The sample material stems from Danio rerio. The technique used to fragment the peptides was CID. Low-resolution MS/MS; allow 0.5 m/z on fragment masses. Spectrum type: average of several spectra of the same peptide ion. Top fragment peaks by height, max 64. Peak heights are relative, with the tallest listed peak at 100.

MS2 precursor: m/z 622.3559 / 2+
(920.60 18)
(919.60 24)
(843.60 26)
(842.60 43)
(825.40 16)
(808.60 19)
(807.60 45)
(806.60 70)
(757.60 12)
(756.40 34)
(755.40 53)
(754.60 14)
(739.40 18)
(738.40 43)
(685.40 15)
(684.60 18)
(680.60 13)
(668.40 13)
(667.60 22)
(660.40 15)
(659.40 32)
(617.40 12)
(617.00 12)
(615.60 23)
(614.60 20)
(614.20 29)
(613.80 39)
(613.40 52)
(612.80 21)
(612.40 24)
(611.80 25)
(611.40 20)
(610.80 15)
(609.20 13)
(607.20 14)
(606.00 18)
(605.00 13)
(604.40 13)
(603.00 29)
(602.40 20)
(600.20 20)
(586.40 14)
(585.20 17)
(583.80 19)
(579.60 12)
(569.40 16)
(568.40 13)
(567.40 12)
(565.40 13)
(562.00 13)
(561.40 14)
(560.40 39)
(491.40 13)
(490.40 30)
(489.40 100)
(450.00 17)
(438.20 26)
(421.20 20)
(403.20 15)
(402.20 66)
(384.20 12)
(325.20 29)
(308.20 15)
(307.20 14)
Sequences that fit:
1) NPLIFVASPSAK (0.99)
Intensity explained: 54% | Cleavages seen: 6 of 11 | Organism: Danio rerio
Annotation:
  402.20 y4
  489.40 y5
  560.40 y6
  659.40 y7
  806.60 y8
  919.60 y9
  325.20 b3
  438.20 b4
  585.20 b5
  684.60 b6
  755.40 b7
  842.60 b8
  307.20 b3-H2O
  308.20 b3-NH3
  421.20 b4-NH3
  567.40 b5-H2O
  568.40 b5-NH3
  825.40 b8-NH3
  613.40 p-H2O^2
  403.20 y4 M+1
  490.40 y5 M+1
  561.40 y6 M+1
  660.40 y7 M+1
  807.60 y8 M+1
  843.60 b8 M+1
  920.60 y9 M+1